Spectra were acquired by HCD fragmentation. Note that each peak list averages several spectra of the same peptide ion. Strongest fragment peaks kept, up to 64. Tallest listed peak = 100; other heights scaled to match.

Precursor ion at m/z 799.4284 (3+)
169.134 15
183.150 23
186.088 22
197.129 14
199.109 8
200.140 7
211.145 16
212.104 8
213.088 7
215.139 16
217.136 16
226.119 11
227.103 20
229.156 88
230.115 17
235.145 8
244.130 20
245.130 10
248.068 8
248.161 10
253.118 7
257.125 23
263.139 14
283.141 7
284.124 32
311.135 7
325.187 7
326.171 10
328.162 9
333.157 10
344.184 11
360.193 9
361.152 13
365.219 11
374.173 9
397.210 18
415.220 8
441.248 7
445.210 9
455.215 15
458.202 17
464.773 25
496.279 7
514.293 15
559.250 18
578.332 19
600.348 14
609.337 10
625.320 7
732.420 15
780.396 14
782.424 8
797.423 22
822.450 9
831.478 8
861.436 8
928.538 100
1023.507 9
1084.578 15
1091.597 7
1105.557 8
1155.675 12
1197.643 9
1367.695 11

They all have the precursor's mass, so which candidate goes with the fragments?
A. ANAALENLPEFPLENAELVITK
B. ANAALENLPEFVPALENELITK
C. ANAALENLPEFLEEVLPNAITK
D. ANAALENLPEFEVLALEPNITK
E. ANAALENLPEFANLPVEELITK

E, ANAALENLPEFANLPVEELITK.

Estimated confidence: 99%
Labelled peaks:
  928.538 y(8)
  229.156 y(4)-NH3(2+)
  464.773 y(8)(2+)
  257.125 b(3)
  183.150 internal LP-CO
  186.088 b(2)
  797.423 b(8)
  227.103 internal PE
  578.332 y(10)(2+)
  559.250 internal PEFAN
  211.145 internal LP
  215.139 internal IT
  169.134 internal PV-CO
  732.420 y(6)
  455.215 internal PVEE
  197.129 internal PV
  780.396 b(8)-NH3
  1155.675 y(10)
  326.171 internal PVE
  248.161 y(2)
  333.157 internal FAN
  374.173 internal PEF
  328.162 b(4)
  1023.507 b(10)
  445.210 internal PEFA
  199.109 internal PE-CO
  831.478 y(7)
  325.187 internal NLP
  441.248 b(5)
  311.135 b(4)-NH3